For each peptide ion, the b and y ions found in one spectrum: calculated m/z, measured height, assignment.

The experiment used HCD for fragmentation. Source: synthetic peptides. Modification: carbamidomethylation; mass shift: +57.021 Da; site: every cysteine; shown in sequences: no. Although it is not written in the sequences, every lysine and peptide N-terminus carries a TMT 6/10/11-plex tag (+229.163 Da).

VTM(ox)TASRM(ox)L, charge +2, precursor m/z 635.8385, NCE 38
329.239  100 b1
496.773  50 b7++
593.308  40 y5
430.286  30 b2
749.406  30 b5
279.137  20 y2
678.369  20 b4
570.291  10 b8++
577.322  10 b3
836.439  10 b6

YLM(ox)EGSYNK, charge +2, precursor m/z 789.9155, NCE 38
393.234  100 b1
506.318  57 b2
797.435  41 y5
376.276  37 y1
490.319  29 y2
782.396  27 b4
653.382  25 y3
926.478  24 y6
740.414  12 y4
1186.598  4 y8
1073.513  3 y7
1203.555  3 b8

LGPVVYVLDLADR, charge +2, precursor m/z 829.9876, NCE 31
474.267  100 y4
175.119  72 y1
343.254  66 b1
1316.721  65 y12
1185.708  60 b9
400.276  37 b2
695.465  33 b5
1484.856  30 b12
1259.699  27 y11
858.529  23 b6
964.510  18 y8
957.597  17 b7
596.397  16 b4
1063.578  12 y9
801.446  9 y7
1070.681  9 b8
589.294  6 y5
702.378  5 y6
1298.792  5 b10
361.183  4 y3
1369.829  3 b11
290.146  2 y2
497.328  2 b3
1162.647  2 y10

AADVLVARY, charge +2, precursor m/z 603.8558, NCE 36
699.424  100 b5
487.271  80 b3
586.340  72 b4
720.440  64 y6
798.492  32 b6
301.207  17 b1
906.504  17 y8
513.319  16 b8++
869.529  16 b7
835.467  9 y7
372.244  8 b2
409.219  6 y3
621.372  6 y5
338.182  4 y2
508.288  4 y4
182.081  3 y1